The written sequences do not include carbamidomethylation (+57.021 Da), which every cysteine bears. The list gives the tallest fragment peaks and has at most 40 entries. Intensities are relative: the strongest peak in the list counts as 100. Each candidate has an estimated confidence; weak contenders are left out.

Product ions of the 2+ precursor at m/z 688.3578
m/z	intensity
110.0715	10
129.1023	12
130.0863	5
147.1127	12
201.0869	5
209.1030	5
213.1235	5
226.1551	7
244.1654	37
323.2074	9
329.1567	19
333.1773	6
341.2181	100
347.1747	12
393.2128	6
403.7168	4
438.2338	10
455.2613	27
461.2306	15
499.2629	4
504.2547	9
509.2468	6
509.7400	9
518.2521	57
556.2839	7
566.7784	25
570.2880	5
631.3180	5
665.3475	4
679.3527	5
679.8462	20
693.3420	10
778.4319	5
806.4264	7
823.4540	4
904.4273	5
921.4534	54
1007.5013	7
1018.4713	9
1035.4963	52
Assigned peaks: 147.1127 = y1 +K, 244.1654 = y2 +P, 341.2181 = y3 +P, 455.2613 = y4 +N, 570.2880 = y5 +D, 329.1567 = b3 +RGD, 499.2629 = b5 +VA, 556.2839 = b6 +G, 693.3420 = b7 +H, 347.1747 = b7^2, 806.4264 = b8 +L, 403.7168 = b8^2, 921.4534 = b9 +D, 461.2306 = b9^2, 1035.4963 = b10 +N, 518.2521 = b10^2, 566.7784 = b11^2 +P, 129.1023 = y1-H2O, 130.0863 = y1-NH3, 226.1551 = y2-H2O, 323.2074 = y3-H2O, 438.2338 = y4-NH3, 904.4273 = b9-NH3, 1018.4713 = b10-NH3, 509.2468 = b10-H2O^2, 509.7400 = b10-NH3^2, 665.3475 = a7, 778.4319 = a8, 1007.5013 = a10, 679.3527 = precursor-H2O^2, 679.8462 = precursor-NH3^2, 110.0715 = immonium H
Peptide: RGDVAGHLDNPPK
Assignment confidence: confident, 99%
Alternatives: -
Chemical formula: C58H94N20O19; Calculated mass: 1374.7004 Da; Precursor error: +0.5 ppm; Intensity explained: 93%; Bonds covered: 9 of 12; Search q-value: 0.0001

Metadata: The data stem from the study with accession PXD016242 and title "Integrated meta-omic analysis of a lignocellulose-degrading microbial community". Sample conditions: organism: SEM1b microbial consortium (Ruminiclostridium thermocellum, Coprothermobacter proteolyticus, Methanothermobacter thermautotrophicus and others); material: cells from culture; medium: spruce cellulose medium; time: 23 h. enzyme=trypsin. Acquisition: HCD on Q Exactive.